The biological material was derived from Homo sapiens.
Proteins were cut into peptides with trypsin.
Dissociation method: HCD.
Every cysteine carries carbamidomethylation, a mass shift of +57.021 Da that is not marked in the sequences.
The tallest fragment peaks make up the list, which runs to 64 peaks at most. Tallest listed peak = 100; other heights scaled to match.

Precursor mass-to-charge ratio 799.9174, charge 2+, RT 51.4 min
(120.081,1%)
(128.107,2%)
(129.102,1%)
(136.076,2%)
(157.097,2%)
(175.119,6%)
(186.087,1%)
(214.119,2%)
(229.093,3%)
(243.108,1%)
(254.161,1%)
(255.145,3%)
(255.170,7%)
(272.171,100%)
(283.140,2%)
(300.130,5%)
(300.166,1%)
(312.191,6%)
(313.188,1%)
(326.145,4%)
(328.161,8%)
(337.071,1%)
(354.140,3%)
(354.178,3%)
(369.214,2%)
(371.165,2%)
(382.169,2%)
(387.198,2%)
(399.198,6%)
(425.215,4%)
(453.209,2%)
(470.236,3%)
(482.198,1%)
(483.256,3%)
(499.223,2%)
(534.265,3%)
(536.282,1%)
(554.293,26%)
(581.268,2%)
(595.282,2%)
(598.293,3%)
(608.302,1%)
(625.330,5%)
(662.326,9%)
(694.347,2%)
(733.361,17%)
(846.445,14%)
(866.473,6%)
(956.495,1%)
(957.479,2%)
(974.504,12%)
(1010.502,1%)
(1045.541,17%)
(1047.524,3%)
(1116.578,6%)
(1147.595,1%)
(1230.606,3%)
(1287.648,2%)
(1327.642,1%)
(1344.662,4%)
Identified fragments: 175.119 (y1); 272.171 (y2); 387.198 (y3); 534.265 (y4); 662.326 (y5); 733.361 (y6); 846.445 (y7); 974.504 (y8); 1045.541 (y9); 1116.578 (y10); 1287.648 (y12); 1344.662 (y13); 255.170 (b2); 312.191 (b3); 369.214 (b4); 483.256 (b5); 554.293 (b6); 625.330 (b7); 866.473 (b9); 254.161 (y2-H2O); 255.145 (y2-NH3); 956.495 (y8-H2O); 957.479 (y8-NH3); 536.282 (b6-H2O); 608.302 (b7-NH3); 128.107 (a1); 129.102 (int. VG-CO); 157.097 (int. VG); 186.087 (int. NA); 214.119 (int. VGG); 229.093 (int. GGN); 243.108 (int. GNA); 300.130 (int. GGNA); 313.188 (int. AQL); 328.161 (int. VGGN); 120.081 (F immonium)
What it could be:
  [+42.0106]-IVGGNAAQLAQFDPR [99%]
PTMs: acetylation on the N-terminus | Chemical formula: C70H111N21O22 | Share of listed intensity explained: 84% | From protein: Glycerol-3-phosphate dehydrogenase [NAD(+)], cytoplasmic (GPD1, P21695) | Position in protein: 21-35 | Taxon: Homo sapiens | Precursor neutral mass: 1597.820 Da | Stretches of unproven order: I1-V2